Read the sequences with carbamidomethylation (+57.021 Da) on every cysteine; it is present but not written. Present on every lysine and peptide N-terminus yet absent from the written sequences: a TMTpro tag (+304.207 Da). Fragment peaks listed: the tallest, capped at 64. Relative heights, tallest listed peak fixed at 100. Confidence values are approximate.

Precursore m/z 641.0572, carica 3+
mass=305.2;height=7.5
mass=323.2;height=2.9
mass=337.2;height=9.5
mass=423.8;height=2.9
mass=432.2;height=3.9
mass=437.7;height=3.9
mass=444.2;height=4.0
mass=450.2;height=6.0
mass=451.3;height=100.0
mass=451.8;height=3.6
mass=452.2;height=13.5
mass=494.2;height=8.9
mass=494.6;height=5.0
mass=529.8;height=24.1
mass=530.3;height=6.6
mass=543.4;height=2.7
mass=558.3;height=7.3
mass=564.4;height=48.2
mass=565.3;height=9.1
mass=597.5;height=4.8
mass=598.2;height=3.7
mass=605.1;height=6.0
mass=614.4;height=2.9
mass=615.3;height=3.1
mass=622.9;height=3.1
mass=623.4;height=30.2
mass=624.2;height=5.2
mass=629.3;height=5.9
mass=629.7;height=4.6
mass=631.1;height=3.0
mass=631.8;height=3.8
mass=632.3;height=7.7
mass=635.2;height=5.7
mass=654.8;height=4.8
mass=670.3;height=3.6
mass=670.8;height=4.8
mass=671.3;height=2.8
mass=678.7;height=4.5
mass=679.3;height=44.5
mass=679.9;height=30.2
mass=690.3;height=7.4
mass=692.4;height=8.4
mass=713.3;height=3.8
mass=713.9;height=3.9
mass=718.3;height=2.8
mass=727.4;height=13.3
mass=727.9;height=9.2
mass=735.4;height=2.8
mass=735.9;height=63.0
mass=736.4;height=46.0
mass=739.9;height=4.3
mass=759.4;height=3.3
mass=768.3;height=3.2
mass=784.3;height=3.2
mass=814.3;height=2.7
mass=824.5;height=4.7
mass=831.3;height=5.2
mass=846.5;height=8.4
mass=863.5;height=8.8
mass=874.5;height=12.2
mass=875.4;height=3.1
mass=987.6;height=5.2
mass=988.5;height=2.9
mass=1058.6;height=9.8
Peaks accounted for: 451.3 (y1), 564.4 (y2), 692.4 (y3), 863.5 (y5), 759.4 (b4), 874.5 (b5), 987.6 (b6), 494.2 (b6^2), 1058.6 (b7), 529.8 (b7^2), 558.3 (b8^2), 679.3 (b10^2), 735.9 (b11^2), 727.4 (b11-H2O^2 or b11-NH3^2), 846.5 (y5-NH3 or a5), 565.3 (y2 13C), 875.4 (b5 13C), 988.5 (b6 13C)
Likeliest peptide: LEVLDLAGNQLK 0.99
Explained intensity: 55%; Bond coverage: 8 of 11; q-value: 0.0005; Protein: Toll-like receptor 9 (TLR9, Q9NR96); Neutral mass: 1920.150 Da; Order not shown by the fragments: L1-L4

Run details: Sampled organism(s): Homo sapiens. The sample: strain: Ramos; material: cells; extract: streptavidin enrichment of probe-labelled proteins (protein-directed ABPP); method: TMT multiplex, MS3, Orbitrap; multiplexed conditions: DMSO or competitors FWG-1A, FWG-1B, FWG-2A, FWG-2B (50 µM, 3 h) followed by alkyne probes FWG-3A, FWG-3B, FWG-4A, FWG-4B (10 µM, 1 h); fraction: 08. Proteins were proteolysed with trypsin. The method of fragmentation was CID. Expect fragment mass errors of up to 0.5 m/z.